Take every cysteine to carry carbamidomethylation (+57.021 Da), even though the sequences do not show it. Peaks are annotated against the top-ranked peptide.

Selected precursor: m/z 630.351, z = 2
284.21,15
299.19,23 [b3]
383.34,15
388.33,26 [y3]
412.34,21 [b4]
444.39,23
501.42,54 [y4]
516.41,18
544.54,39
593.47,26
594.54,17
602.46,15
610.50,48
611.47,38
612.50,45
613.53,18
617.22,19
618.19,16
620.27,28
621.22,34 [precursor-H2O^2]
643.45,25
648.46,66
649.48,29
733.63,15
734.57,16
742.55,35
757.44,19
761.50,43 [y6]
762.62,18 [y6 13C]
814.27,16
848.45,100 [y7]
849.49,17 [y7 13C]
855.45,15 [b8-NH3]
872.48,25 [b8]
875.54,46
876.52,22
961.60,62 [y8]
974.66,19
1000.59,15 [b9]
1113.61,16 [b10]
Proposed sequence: ANILSEMLQLK [99%]
Share of listed intensity explained: 41%; Bond coverage: 7 of 10; Neutral mass: 1258.687 Da; Order taken from the database: A1-I3, E6-M7

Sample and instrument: The protease here was trypsin. The mass spectrometer was LTQ Orbitrap Velos. Fragment tolerance: 0.5 m/z.